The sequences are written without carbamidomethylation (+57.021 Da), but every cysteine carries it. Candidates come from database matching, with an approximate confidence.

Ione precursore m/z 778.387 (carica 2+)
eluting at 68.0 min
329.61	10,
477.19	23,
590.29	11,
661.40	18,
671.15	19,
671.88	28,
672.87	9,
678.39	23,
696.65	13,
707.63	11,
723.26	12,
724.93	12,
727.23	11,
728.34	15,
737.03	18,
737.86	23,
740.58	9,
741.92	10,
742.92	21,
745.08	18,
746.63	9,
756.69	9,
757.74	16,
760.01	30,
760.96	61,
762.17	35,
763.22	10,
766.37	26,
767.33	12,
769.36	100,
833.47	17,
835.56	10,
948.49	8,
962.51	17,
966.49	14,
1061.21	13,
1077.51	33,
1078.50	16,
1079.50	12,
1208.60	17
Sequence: ISFMDEATAITAASK (prob. 99%)
Formula: C67H110N16O24S
Calculated mass: 1554.7600 Da
Backbone bonds with an ion: 8 of 14
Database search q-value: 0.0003
Order not fixed by the main ion series: I1-S2, A7-T8, T11-K15
Ion assignments: 477.19: y5, 590.29: y6, 661.40: y7, 678.39: y13^2, 723.26: b6, 766.37: a7, 769.36: p-H2O^2, 833.47: y9, 948.49: b9-H2O, 962.51: y10, 966.49: b9, 1077.51: y11, 1078.50: y11+i, 1208.60: y12

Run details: Proteins were cut into peptides with trypsin. Fragment ions were generated by CID. The fragment scans are low resolution (about ±0.5 m/z).